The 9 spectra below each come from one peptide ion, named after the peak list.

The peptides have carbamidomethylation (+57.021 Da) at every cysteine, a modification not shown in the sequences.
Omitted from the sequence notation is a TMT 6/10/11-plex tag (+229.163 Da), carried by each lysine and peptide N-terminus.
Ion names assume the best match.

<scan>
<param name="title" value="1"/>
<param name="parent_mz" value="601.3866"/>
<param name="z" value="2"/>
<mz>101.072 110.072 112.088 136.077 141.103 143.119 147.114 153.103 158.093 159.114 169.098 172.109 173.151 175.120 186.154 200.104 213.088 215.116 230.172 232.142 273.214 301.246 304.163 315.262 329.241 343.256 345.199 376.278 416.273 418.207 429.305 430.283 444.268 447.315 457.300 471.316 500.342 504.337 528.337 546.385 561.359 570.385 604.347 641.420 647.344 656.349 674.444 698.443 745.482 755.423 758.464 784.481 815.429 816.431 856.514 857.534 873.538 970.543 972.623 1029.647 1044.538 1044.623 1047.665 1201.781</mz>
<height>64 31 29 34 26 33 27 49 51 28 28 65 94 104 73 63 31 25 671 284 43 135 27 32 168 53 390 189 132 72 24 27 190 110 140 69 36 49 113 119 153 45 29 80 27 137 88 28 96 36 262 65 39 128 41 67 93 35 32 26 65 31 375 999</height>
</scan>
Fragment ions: 376.28 -> y1, 447.32 -> y2, 504.34 -> y3, 561.36 -> y4, 674.44 -> y5, 745.48 -> y6, 873.54 -> y7, 329.24 -> b1, 457.30 -> b2, 528.34 -> b3, 641.42 -> b4, 698.44 -> b5, 856.51 -> y7-NH3, 301.25 -> a1, 429.31 -> a2, 500.34 -> a3, 1201.78 -> parent, 101.07 -> imm(Q), 230.17 -> whole tag
Sequences that fit:
1) VQALGGAK [99%]

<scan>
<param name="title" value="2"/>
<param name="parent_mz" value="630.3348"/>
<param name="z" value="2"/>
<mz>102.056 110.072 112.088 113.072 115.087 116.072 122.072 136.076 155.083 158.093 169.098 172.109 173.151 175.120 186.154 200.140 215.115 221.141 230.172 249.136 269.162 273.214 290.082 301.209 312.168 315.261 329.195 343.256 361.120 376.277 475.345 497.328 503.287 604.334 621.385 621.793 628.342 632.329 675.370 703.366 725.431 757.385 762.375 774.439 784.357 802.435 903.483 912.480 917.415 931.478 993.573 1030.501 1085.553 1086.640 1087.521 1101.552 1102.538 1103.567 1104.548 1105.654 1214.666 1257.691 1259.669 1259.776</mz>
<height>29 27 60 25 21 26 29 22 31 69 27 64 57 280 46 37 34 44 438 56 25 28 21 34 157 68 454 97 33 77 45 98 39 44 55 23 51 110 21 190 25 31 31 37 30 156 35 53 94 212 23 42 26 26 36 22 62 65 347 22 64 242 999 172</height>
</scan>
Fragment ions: 175.12 -> y1, 329.20 -> y3, 628.34 -> y6, 757.39 -> y7, 917.42 -> y8, 343.26 -> b1, 503.29 -> b2, 632.33 -> b3, 703.37 -> b4, 802.44 -> b5, 931.48 -> b6, 1085.55 -> b8, 158.09 -> y1-NH3, 215.12 -> y2-NH3, 312.17 -> y3-NH3, 315.26 -> a1, 604.33 -> a3, 675.37 -> a4, 774.44 -> a5, 903.48 -> a6, 1259.67 -> parent, 361.12 -> internal-CEA, 102.06 -> imm(E), 112.09 -> imm(R-NH3), 230.17 -> whole tag
Sequences that fit:
1) LCEAVEPGR [99%]

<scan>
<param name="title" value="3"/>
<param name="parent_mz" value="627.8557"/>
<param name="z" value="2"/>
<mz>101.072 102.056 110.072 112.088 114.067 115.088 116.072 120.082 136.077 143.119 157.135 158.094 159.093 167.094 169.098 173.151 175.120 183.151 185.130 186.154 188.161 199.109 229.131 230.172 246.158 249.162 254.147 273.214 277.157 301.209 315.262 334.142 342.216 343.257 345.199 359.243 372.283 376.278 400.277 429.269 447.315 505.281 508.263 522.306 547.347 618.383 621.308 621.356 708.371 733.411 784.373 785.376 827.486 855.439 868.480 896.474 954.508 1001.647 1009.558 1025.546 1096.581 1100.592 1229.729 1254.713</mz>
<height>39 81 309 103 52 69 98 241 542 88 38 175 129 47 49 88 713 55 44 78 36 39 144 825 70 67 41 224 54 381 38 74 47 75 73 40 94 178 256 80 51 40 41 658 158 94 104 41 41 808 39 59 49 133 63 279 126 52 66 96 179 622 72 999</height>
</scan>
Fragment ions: 175.12 -> y1, 246.16 -> y2, 359.24 -> y3, 522.31 -> y4, 708.37 -> y6, 855.44 -> y7, 954.51 -> y8, 301.21 -> b1, 400.28 -> b2, 547.35 -> b3, 618.38 -> b4, 733.41 -> b5, 896.47 -> b6, 1009.56 -> b7, 158.09 -> y1-NH3, 229.13 -> y2-NH3, 342.22 -> y3-NH3, 505.28 -> y4-NH3, 273.21 -> a1, 372.28 -> a2, 868.48 -> a6, 1254.71 -> parent, 157.14 -> internal-LA-CO, 185.13 -> internal-LA, 249.16 -> internal-YL-CO, 277.16 -> internal-YL, 334.14 -> internal-FAD, 112.09 -> imm(R-NH3), 120.08 -> imm(F), 136.08 -> imm(Y), 230.17 -> whole tag
Sequences that fit:
1) AVFADYLAR [99%]

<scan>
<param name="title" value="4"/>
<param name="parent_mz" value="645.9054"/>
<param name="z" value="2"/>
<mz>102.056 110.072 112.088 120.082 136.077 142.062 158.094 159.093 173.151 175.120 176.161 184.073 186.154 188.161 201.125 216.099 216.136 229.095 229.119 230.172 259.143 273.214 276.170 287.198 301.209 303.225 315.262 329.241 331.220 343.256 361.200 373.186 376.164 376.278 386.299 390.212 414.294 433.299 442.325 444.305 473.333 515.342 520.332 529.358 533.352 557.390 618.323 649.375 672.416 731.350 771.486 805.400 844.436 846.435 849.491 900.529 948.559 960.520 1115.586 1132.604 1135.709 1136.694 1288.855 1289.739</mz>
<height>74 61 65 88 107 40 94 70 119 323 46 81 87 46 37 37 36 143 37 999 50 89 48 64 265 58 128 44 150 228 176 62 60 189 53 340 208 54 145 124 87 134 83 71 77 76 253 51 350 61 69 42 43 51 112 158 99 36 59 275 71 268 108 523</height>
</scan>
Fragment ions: 376.28 -> y1, 433.30 -> y2, 520.33 -> y3, 649.38 -> y4, 849.49 -> y6, 948.56 -> y7, 343.26 -> b1, 442.33 -> b2, 529.36 -> b3, 771.49 -> b5, 315.26 -> a1, 102.06 -> imm(E), 230.17 -> whole tag
Sequences that fit:
1) LVSLESGK [90%]

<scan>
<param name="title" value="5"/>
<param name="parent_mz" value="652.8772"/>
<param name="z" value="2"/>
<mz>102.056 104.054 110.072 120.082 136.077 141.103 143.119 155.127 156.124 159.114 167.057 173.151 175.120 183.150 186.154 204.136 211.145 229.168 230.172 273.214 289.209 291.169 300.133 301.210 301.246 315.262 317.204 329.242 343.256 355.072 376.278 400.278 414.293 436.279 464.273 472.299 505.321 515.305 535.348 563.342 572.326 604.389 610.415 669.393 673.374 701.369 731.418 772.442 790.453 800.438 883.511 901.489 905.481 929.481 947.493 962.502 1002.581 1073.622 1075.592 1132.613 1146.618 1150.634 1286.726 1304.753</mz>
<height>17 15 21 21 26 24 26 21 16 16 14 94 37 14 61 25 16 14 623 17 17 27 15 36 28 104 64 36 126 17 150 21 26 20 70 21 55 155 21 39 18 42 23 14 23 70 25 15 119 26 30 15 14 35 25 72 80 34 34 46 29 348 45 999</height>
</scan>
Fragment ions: 376.28 -> y1, 505.32 -> y2, 604.39 -> y3, 790.45 -> y5, 905.48 -> y6, 962.50 -> y7, 343.26 -> b1, 400.28 -> b2, 515.31 -> b3, 572.33 -> b4, 701.37 -> b5, 800.44 -> b6, 929.48 -> b7, 772.44 -> y5-H2O, 315.26 -> a1, 673.37 -> a5, 901.49 -> a7, 1304.75 -> parent, 102.06 -> imm(E), 230.17 -> whole tag
Sequences that fit:
1) LGDGEVEK [99%]

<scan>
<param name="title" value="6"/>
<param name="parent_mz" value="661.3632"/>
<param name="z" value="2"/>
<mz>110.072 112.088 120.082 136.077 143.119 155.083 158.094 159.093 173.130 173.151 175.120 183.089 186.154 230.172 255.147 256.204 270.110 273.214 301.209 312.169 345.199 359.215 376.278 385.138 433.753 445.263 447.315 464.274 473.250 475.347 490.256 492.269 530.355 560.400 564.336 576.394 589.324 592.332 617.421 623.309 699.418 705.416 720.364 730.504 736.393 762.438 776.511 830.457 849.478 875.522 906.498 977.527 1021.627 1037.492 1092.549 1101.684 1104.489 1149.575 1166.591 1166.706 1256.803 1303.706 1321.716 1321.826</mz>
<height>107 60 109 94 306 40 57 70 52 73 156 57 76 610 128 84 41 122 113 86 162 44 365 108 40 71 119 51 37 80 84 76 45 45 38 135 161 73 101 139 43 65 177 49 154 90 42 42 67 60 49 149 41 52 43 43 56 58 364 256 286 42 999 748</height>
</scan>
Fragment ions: 175.12 -> y1, 473.25 -> y5, 699.42 -> y7, 830.46 -> y8, 977.53 -> y9, 345.20 -> b1, 492.27 -> b2, 623.31 -> b3, 736.39 -> b4, 849.48 -> b5, 906.50 -> b6, 158.09 -> y1-NH3, 255.15 -> y2-NH3, 312.17 -> y3-NH3, 464.27 -> a2, 1321.72 -> parent, 112.09 -> imm(R-NH3), 120.08 -> imm(F), 230.17 -> whole tag
Sequences that fit:
1) DFMLLGSGPR [99%]

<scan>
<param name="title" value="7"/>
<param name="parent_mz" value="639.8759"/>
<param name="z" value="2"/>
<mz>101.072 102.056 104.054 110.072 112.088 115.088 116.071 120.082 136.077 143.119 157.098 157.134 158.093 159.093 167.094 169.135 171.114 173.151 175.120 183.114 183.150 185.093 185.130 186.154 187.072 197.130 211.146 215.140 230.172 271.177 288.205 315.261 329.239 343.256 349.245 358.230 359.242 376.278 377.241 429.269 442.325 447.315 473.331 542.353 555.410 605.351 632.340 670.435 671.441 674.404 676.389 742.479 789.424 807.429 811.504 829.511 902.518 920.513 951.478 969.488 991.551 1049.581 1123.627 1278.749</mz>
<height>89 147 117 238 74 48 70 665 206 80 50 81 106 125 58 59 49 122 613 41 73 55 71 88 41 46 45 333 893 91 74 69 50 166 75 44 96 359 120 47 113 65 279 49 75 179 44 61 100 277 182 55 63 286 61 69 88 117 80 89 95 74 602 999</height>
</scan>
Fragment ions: 175.12 -> y1, 288.21 -> y2, 359.24 -> y3, 674.40 -> y6, 789.42 -> y7, 902.52 -> y8, 377.24 -> b1, 605.35 -> b3, 676.39 -> b4, 807.43 -> b5, 920.51 -> b6, 991.55 -> b7, 158.09 -> y1-NH3, 271.18 -> y2-NH3, 349.25 -> a1, 1278.75 -> parent, 104.05 -> imm(M), 112.09 -> imm(R-NH3), 120.08 -> imm(F), 230.17 -> whole tag
Sequences that fit:
1) FIDAMIAIR [99%]

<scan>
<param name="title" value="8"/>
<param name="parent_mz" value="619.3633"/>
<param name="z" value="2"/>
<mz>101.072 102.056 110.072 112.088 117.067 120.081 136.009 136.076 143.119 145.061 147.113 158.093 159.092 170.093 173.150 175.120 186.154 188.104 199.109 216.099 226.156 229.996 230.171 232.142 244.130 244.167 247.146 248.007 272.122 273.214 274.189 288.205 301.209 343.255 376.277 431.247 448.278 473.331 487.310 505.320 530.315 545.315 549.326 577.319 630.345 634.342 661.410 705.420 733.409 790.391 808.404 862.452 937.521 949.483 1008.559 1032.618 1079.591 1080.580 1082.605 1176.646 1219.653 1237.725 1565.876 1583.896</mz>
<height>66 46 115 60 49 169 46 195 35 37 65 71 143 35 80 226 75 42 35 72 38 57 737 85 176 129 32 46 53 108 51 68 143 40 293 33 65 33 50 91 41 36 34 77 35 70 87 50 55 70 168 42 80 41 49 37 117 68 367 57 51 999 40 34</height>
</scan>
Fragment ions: 376.28 -> y1, 505.32 -> y2, 661.41 -> y4, 937.52 -> y6, 301.21 -> b1, 448.28 -> b2, 577.32 -> b3, 634.34 -> b4, 733.41 -> b5, 862.45 -> b6, 487.31 -> y2-H2O, 273.21 -> a1, 549.33 -> a3, 705.42 -> a5, 1237.73 -> parent, 102.06 -> imm(E), 120.08 -> imm(F), 230.17 -> whole tag
Sequences that fit:
1) AFEGVEK [98%]

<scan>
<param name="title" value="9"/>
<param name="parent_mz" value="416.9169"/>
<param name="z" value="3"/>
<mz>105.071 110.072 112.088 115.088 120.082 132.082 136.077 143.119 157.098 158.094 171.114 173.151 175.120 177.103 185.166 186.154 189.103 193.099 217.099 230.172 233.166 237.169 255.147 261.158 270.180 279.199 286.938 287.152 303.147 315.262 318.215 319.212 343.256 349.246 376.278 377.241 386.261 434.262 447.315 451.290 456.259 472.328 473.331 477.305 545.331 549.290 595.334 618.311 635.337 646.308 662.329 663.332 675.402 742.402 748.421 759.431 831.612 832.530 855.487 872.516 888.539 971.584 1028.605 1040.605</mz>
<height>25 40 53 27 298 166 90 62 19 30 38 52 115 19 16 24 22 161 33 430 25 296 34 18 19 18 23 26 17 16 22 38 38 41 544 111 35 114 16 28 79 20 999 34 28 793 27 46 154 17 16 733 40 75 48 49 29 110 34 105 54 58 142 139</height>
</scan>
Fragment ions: 376.28 -> y1, 473.33 -> y2, 237.17 -> y2²⁺, 872.52 -> y6, 377.24 -> b1, 434.26 -> b2, 549.29 -> b3, 663.33 -> b4, 855.49 -> y6-NH3, 646.31 -> b4-NH3, 349.25 -> a1, 635.34 -> a4, 120.08 -> imm(F), 230.17 -> whole tag
Sequences that fit:
1) FGDNLPK [99%]

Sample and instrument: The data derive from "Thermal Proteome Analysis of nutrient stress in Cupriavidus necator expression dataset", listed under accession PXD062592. The sample derives from Cupriavidus necator H16. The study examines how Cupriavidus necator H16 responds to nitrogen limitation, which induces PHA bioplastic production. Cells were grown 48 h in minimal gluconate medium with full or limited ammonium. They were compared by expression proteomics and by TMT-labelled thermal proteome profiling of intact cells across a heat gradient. The proteins had been digested by trypsin. The mass spectrometer was Q Exactive. The software merged each recognised isotope cluster into one peak at charge 1.